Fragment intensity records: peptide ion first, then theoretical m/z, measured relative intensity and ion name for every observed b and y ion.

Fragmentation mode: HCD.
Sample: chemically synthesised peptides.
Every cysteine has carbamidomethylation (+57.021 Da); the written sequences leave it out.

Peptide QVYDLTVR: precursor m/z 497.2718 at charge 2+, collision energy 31
175.119 ... 42 = y1
228.134 ... 4 = b2
274.187 ... 37 = y2
375.235 ... 100 = y3
391.198 ... 4 = b3
488.319 ... 96 = y4
865.478 ... 3 = y7

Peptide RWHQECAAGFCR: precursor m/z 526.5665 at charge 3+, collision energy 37
175.119 ... 31 = y1
240.627 ... 13 = b3++
304.656 ... 52 = b4++
335.150 ... 9 = y2
343.188 ... 8 = b2
369.178 ... 46 = b5++
449.193 ... 26 = b6++
480.247 ... 100 = b3
482.218 ... 4 = y3
484.711 ... 3 = b7++
520.230 ... 3 = b8++
539.240 ... 70 = y4
608.305 ... 17 = b4
610.277 ... 74 = y5
681.314 ... 53 = y6
737.348 ... 17 = b5
841.344 ... 36 = y7
970.387 ... 15 = y8
1098.446 ... 7 = y9

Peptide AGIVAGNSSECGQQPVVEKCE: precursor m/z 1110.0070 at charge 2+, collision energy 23
242.150 ... 25 = b3
308.091 ... 16 = y2
341.218 ... 17 = b4
412.255 ... 16 = b5
436.186 ... 34 = y3
469.277 ... 6 = b6
565.229 ... 57 = y4
583.320 ... 6 = b7
664.297 ... 43 = y5
670.352 ... 6 = b8
757.384 ... 2 = b9
763.365 ... 3 = y6
818.851 ... 1 = y14++
860.418 ... 100 = y7
875.872 ... 1 = y15++
886.427 ... 7 = b10
904.383 ... 6 = y16++
939.901 ... 15 = y17++
988.477 ... 11 = y8
989.436 ... 11 = y18++
1036.480 ... 4 = b20++
1045.978 ... 2 = y19++
1046.457 ... 7 = b11
1074.488 ... 1 = y20++
1103.479 ... 2 = b12
1116.535 ... 2 = y9
1173.557 ... 11 = y10
1231.537 ... 11 = b13
1333.588 ... 13 = y11
1359.596 ... 33 = b14
1456.649 ... 1 = b15
1462.630 ... 7 = y12
1549.662 ... 11 = y13
1555.717 ... 10 = b16
1636.694 ... 10 = y14
1654.785 ... 9 = b17
1750.737 ... 5 = y15
1783.828 ... 4 = b18
1807.759 ... 14 = y16
1878.796 ... 10 = y17
1911.923 ... 1 = b19
1977.864 ... 1 = y18

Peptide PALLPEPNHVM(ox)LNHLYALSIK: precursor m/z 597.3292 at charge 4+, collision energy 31
147.113 ... 20 = y1
169.097 ... 60 = b2
260.197 ... 5 = y2
282.181 ... 76 = b3
395.265 ... 31 = b4
472.782 ... 9 = y8++
485.261 ... 5 = b9++
527.273 ... 8 = b14+++
589.319 ... 54 = y15+++
621.361 ... 7 = b6
659.863 ... 11 = y11++
664.684 ... 100 = y17+++
694.413 ... 32 = y6
702.379 ... 26 = y18+++
709.397 ... 10 = y12++
763.752 ... 8 = y20+++
807.497 ... 13 = y7
883.475 ... 59 = y15++
947.996 ... 7 = y16++
996.522 ... 45 = y17++

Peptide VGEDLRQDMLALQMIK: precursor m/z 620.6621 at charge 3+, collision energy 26
147.113 ... 6 = y1
157.097 ... 9 = b2
286.140 ... 3 = b3
457.222 ... 4 = b8++
519.296 ... 6 = y4
522.743 ... 4 = b9++
579.285 ... 5 = b10++
614.803 ... 4 = b11++
632.380 ... 11 = y5
703.417 ... 28 = y6
730.410 ... 14 = y12++
735.375 ... 3 = b13++
787.923 ... 16 = y13++
816.501 ... 16 = y7
852.445 ... 20 = y14++
880.955 ... 100 = y15++
913.437 ... 7 = b8
1044.478 ... 5 = b9

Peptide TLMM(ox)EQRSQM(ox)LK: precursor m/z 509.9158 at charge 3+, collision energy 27
147.113 ... 6 = y1
215.139 ... 16 = b2
260.197 ... 2 = y2
389.716 ... 1 = y6++
453.745 ... 3 = y7++
518.266 ... 4 = y8++
591.784 ... 18 = y9++
657.304 ... 100 = y10++
713.846 ... 10 = y11++

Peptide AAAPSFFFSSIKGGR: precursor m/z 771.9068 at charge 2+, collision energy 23
143.081 ... 4 = b2
175.119 ... 1 = y1
214.119 ... 4 = b3
289.162 ... 6 = y3
311.171 ... 1 = b4
398.203 ... 1 = b5
417.257 ... 4 = y4
530.341 ... 1 = y5
545.272 ... 4 = b6
573.309 ... 2 = y10++
617.373 ... 2 = y6
656.340 ... 2 = b13++
665.351 ... 100 = y12++
692.340 ... 4 = b7
700.870 ... 34 = y13++
704.405 ... 6 = y7
736.388 ... 3 = y14++
839.409 ... 2 = b8
851.473 ... 11 = y8
998.542 ... 10 = y9
1145.610 ... 3 = y10
1232.642 ... 2 = y11
1329.695 ... 7 = y12

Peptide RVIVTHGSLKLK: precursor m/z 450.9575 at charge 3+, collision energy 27
147.113 ... 51 = y1
353.722 ... 56 = b6++
382.232 ... 17 = b7++
388.292 ... 11 = y3
391.748 ... 32 = y7++
442.272 ... 13 = y8++
468.329 ... 19 = b4
482.290 ... 22 = b9++
546.338 ... 84 = b10++
569.377 ... 73 = b5
588.408 ... 15 = y5
602.880 ... 57 = b11++
645.429 ... 100 = y6
706.436 ... 12 = b6
782.488 ... 15 = y7